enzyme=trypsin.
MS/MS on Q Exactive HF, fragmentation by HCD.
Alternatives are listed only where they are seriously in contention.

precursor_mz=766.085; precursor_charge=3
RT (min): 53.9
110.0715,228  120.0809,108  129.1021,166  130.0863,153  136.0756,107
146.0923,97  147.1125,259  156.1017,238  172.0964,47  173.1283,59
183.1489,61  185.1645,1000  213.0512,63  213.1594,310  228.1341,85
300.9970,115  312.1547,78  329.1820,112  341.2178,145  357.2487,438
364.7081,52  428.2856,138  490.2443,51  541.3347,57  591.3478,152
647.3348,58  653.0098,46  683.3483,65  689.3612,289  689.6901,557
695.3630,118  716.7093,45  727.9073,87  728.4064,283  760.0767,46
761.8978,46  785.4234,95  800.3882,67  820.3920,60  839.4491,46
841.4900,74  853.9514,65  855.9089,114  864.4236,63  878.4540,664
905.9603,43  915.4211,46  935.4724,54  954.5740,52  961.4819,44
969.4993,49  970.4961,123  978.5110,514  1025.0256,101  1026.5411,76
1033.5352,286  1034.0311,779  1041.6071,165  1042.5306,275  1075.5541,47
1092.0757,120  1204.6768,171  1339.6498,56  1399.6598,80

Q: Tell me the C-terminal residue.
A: K (lysine).

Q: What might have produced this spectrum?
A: LVQK(lac)GEDHLYSLLHYAPIK
Chance of being right: 0.90
Competing matches: none close

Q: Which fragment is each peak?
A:
185.1645: a2+
1034.0311: y17-NH3++
878.4540: y15++
978.5110: y16++
357.2487: y3+
213.1594: b2+
1033.5352: y17-H2O++
728.4064: y6+
147.1125: y1+
110.0715: imm H
1204.6768: y10+
129.1021: y1-H2O+
1041.6071: y9+
130.0863: y1-NH3+
591.3478: y5+
341.2178: b3+
428.2856: y4+
970.4961: b16++
1092.0757: y18++
695.3630: y17+++
329.1820: int. QK(lac)
136.0756: imm Y
785.4234: y13++
727.9073: y12++
228.1341: int. VQ
841.4900: y7+
541.3347: b4+
364.7081: y6++
954.5740: y8+
490.2443: b8++
969.4993: y16-H2O++
760.0767: p-H2O+++